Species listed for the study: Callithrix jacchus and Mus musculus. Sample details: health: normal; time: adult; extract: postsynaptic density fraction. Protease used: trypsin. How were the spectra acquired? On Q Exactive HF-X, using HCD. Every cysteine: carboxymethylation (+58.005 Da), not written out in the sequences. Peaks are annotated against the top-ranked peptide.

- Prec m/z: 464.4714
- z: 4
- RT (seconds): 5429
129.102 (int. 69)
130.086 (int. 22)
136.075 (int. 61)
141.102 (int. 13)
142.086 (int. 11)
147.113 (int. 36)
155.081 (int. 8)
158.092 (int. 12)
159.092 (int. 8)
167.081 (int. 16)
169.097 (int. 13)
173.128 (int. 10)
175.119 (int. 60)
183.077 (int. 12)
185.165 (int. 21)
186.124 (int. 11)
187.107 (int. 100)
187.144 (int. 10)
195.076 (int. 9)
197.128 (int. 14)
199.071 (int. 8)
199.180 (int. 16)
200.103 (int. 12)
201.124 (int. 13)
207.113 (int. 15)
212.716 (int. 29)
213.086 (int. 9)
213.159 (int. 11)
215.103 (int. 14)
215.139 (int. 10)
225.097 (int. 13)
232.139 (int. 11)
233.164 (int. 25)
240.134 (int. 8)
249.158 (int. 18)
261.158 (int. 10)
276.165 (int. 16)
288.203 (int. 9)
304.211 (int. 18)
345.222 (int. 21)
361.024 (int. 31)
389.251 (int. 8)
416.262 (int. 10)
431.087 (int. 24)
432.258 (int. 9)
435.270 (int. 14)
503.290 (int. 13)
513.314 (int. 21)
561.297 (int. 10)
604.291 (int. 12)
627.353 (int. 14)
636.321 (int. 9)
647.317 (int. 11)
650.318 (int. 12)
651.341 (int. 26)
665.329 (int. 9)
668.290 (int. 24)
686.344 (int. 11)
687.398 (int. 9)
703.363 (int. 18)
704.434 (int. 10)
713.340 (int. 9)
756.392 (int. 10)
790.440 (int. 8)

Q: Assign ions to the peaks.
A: 175.119 is y1 | 232.139 is y2 | 345.222 is y3 | 416.262 is y4 | 513.314 is y5 | 627.353 is y6 | 756.392 is y7 | 215.103 is b2 | 158.092 is y1-NH3 | 187.107 is a2

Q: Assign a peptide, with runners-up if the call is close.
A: DVAQCHLHHENPALGR [0.99]

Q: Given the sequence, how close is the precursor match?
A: The error is -1.4 ppm relative to the theoretical m/z of 464.4721.

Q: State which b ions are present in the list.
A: b2.

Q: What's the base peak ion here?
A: m/z 187.107 corresponds to a2, i.e. the first 2 residues (DV), charge 1+, minus CO.